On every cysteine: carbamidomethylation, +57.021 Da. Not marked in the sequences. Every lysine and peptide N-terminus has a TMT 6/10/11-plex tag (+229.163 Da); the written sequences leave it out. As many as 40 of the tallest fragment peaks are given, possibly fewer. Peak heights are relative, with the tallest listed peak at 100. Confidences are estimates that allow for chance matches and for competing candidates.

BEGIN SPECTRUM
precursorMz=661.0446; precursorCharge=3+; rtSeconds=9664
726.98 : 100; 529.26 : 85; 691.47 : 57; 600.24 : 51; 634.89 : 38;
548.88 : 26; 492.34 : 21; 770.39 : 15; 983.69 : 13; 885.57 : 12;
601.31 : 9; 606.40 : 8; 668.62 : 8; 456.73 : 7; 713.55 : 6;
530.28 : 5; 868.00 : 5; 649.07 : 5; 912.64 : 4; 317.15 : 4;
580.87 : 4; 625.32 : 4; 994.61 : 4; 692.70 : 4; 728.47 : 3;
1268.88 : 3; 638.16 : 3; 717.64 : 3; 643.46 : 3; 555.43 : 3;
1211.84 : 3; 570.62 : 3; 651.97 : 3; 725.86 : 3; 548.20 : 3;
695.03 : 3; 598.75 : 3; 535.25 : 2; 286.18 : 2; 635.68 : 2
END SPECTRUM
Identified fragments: y3 317.15 | b7++ 492.34 | y5 529.26 | y5 13C 530.28 | y11++ 535.25 | b8++ 548.88 | b3 555.43 | y6 or y12++ 600.24 | b9++ 606.40 | b10++ 634.89 | b4 668.62 | b11++ 691.47 | y7 713.55 | b12++ 726.98 | y8 770.39 | y9 885.57 | b6 912.64 | b7 983.69 | b9 1211.84 | b10 1268.88
Top hit: LLVLDEALDGLAPDAAR
ID confidence: 0.99
Modifications: only the fixed ones | Elemental formula: C85[13C]4H150N21[15N]O28 | Precursor error: +1.3 ppm | Cleavages seen: 10 of 16 | From protein: Tyrocidine synthase 3 (PAPYR_10836, A0ABQ8UAR8) | Residues: 918-934 | Taxon: Paratrimastix pyriformis

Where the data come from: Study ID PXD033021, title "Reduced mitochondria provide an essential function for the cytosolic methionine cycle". Source species: Paratrimastix pyriformis. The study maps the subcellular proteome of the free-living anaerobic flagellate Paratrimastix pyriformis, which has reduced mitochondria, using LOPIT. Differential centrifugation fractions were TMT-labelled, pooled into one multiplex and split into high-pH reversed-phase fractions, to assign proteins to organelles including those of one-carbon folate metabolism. Sample details: material: cells; tmt channels: differential centrifugation subcellular fractions (LOPIT). Protease used: trypsin. The fragmentation method was CID, and the measurements were made on Orbitrap Fusion. Low-resolution MS/MS; allow 0.5 m/z on fragment masses.